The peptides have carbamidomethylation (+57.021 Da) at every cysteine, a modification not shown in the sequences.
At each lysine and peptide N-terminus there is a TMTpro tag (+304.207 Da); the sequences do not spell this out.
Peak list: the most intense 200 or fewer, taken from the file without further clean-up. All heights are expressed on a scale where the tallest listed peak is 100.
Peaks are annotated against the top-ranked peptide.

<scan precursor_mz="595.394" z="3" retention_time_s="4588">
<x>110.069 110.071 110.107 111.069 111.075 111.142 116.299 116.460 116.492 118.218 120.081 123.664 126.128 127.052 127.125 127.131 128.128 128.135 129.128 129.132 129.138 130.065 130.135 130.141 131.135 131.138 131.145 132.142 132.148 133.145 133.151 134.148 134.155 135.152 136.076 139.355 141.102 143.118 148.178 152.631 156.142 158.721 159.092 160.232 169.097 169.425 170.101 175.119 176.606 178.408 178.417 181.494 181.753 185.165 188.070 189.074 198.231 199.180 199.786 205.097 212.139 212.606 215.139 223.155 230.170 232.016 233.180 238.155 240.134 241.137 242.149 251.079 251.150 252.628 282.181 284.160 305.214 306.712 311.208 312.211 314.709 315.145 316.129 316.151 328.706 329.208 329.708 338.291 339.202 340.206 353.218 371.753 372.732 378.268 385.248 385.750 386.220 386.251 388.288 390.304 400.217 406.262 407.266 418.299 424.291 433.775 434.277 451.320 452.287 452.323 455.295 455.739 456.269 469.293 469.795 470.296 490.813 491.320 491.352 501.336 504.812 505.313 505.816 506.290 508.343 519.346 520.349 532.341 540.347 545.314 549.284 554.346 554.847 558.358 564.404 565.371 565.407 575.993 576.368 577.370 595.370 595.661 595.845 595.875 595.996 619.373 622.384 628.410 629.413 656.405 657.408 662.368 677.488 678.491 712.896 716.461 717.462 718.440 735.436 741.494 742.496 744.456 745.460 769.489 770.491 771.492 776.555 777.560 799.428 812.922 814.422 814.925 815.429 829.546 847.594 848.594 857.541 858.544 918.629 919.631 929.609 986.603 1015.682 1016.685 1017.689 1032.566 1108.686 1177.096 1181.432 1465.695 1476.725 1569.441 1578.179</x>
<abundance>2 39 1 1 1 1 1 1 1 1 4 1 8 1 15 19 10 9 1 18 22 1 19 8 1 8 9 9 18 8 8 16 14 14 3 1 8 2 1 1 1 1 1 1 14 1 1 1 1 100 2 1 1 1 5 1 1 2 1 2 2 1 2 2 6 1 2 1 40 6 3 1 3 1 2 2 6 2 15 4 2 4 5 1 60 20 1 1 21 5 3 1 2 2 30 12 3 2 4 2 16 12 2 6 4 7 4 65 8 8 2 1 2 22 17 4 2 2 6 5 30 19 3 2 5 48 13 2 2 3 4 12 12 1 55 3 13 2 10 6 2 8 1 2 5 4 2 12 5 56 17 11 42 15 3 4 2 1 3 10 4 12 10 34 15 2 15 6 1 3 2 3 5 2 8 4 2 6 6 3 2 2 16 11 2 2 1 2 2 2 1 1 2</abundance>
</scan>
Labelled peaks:
* 451.320 = y(1) +K
* 564.404 = y(2) +L
* 677.488 = y(3) +L
* 776.555 = y(4) +V
* 847.594 = y(5) +A
* 918.629 = y(6) +A
* 1015.682 = y(7) +P
* 508.343 = y(7)^2+
* 406.262 = b(1) +T
* 519.346 = b(2) +I
* 656.405 = b(3) +H
* 328.706 = b(3)^2+
* 769.489 = b(4) +L
* 385.248 = b(4)^2+
* 433.775 = b(5)^2+ +P
* 469.293 = b(6)^2+ +A
* 504.812 = b(7)^2+ +A
* 554.346 = b(8)^2+ +V
* 501.336 = b(2)-18
* 378.268 = a(1)
* 491.352 = a(2)
* 628.410 = a(3)
* 741.494 = a(4)
* 141.102 = internal PA-28
* 169.097 = internal PA
* 223.155 = internal IH-28
* 240.134 = internal PAA
* 242.149 = internal AAV
* 251.150 = internal IH
* 282.181 = internal LPA
* 339.202 = internal PAAV
* 353.218 = internal LPAA
* 452.287 = internal PAAVL
* 565.371 = internal PAAVLL
* 110.071 = imm(H)
* 305.214 = cleaved tag
* 126.128 = reporter
* 127.125 = reporter
* 127.131 = reporter
* 128.128 = reporter
* 128.135 = reporter
* 129.128 = reporter
* 129.132 = reporter
* 129.138 = reporter
* 130.135 = reporter
* 130.141 = reporter
* 131.135 = reporter
* 131.138 = reporter
* 131.145 = reporter
* 132.142 = reporter
* 132.148 = reporter
* 133.145 = reporter
* 133.151 = reporter
* 134.148 = reporter
* 134.155 = reporter
* 135.152 = reporter
* 111.075 = imm(H) 13C
* 170.101 = internal PA 13C
* 241.137 = internal PAA 13C
* 329.208 = b(3)^2+ 13C
* 329.708 = b(3)^2+ 13C2
* 340.206 = internal PAAV 13C
* 385.750 = b(4)^2+ 13C
* 386.251 = b(4)^2+ 13C2
* 407.266 = b(1) 13C
* 434.277 = b(5)^2+ 13C
* 452.323 = y(1) 13C
* 469.795 = b(6)^2+ 13C
* 470.296 = b(6)^2+ 13C2
* 505.313 = b(7)^2+ 13C
* 505.816 = b(7)^2+ 13C2
* 520.349 = b(2) 13C
* 554.847 = b(8)^2+ 13C
* 565.407 = y(2) 13C
* 629.413 = a(3) 13C
* 657.408 = b(3) 13C
* 678.491 = y(3) 13C
* 742.496 = a(4) 13C
* 770.491 = b(4) 13C
* 771.492 = b(4) 13C2
* 777.560 = y(4) 13C
* 848.594 = y(5) 13C
* 919.631 = y(6) 13C
* 1016.685 = y(7) 13C
* 1017.689 = y(7) 13C2
Best candidate: TIHLPAAVLLK
Match probability: 0.99
Modified residues: only the fixed ones
Theoretical neutral mass: 1783.1581 Da
Bonds covered: 10 of 10
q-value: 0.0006
From protein: Dual E2 ubiquitin-conjugating enzyme/E3 ubiquitin-protein ligase BIRC6 (BIRC6, Q9NR09)
Taxon: Homo sapiens
Measured neutral mass: 1783.160 Da
Cleavage: one end was not made by the enzyme

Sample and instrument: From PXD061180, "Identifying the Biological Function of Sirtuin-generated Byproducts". Species sampled: Homo sapiens. Sample conditions: strain: HCT116; material: cell lysate; extract: soluble fraction after 48-58 °C heat gradient; multiplexed treatments: water control, O-acetyl-ADP-ribose, ADP-ribose, nicotinamide, NAD, AMP (1 mM each). Protein cleavage by trypsin. Setup: Orbitrap Fusion Lumos, HCD.